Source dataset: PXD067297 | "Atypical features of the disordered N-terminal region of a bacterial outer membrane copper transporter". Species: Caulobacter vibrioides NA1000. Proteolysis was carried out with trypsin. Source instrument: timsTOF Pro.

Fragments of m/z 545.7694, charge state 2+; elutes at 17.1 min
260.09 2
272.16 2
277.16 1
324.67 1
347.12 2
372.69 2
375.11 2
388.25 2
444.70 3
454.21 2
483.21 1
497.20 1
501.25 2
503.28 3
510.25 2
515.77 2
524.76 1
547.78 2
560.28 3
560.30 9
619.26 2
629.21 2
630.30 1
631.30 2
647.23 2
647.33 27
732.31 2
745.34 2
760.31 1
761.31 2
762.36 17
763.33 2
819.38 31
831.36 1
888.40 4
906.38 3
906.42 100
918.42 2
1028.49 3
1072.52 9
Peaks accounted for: y4 = 503.28; y5 +G = 560.30; y6 +S = 647.33; y7 +D = 762.36; y8 +G = 819.38; y9 +S = 906.42; y10 2+ +I = 510.25; b3 +AIS = 272.16; y6-NH3 = 630.30; y7-NH3 = 745.34; y9-H2O = 888.40; y9-H2O 2+ = 444.70; y10-H2O 2+ = 501.25; internal SGD = 260.09; internal DSGD = 375.11
Proposed sequence: AISGDSGDQLK (almost certain, 99%)
Mods: none
Molecular formula: C44H75N13O19
Precursor mass error: -5.5 ppm
Share of listed intensity explained: 80%
Bond coverage: 7 of 10
From protein: AMP nucleosidase (amn, A0A0H3C461)
Protein positions: 357-367
Protein's organism: Caulobacter vibrioides
Precursor neutral mass: 1089.524 Da
Residues the ladder does not order: D8-K11